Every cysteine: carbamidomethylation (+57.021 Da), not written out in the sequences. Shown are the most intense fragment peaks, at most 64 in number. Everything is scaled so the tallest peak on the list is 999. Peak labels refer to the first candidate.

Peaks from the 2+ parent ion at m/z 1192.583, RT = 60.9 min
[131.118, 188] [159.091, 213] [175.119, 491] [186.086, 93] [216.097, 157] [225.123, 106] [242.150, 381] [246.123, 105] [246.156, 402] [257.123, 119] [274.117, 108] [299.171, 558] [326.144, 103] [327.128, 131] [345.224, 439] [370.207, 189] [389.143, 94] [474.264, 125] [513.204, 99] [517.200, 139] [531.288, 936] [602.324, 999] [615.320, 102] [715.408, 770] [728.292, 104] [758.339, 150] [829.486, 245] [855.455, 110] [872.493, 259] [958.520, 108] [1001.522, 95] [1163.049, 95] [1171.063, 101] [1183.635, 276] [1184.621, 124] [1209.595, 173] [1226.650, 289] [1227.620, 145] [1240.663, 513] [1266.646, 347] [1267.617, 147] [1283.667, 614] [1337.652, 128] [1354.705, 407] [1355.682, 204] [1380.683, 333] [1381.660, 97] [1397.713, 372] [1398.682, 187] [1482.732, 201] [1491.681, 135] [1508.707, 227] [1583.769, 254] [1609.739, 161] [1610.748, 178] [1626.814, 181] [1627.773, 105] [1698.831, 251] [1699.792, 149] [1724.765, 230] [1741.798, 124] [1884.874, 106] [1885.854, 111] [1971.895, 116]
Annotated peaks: y1 +R = 175.119, y2 +A = 246.156, y3 +V = 345.224, y4 +E = 474.264, y5 +G = 531.288, y6 +A = 602.324, y7 +L = 715.408, y8 +R(cit) = 872.493, y11 +PQE = 1226.650, y12 +G = 1283.667, y13 +N = 1397.713, y15 +TQ = 1626.814, b2 +LQ = 242.150, b3 +G = 299.171, b4 +A = 370.207, b7 +SWD = 758.339, y12-NH3 = 1266.646, y13-NH3 = 1380.683, b2-NH3 = 225.123, internal QG = 186.086, internal GAS = 216.097, internal SW-CO = 246.123, internal QGA = 257.123, internal SW = 274.117, internal SWD = 389.143, imm W = 159.091
Candidates:
#1 LQGASWDTQNGPQER(cit)LAGEVAR (confident)
PTMs: citrullination on R15; Molecular formula: C100H158N32O36; Calculated monoisotopic mass: 2383.1516 Da; Backbone bonds with an ion: 15 of 21; From protein: Membrane protein MLC1 (MLC1, Q15049); Observed mass: 2383.151 Da; Residues whose order the peaks leave open: L1-Q2, S5-D7, T8-Q9, P12-E14

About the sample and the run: This one is from Homo sapiens. The sample: clinical group: histologically normal; time: adult; material: spinal cord; extract: basic reversed-phase peptide fractionation; method: basic reversed-phase fractionation, LTQ Orbitrap Elite; fraction: 05. The digesting enzyme was trypsin. Note that fragmentation was by HCD.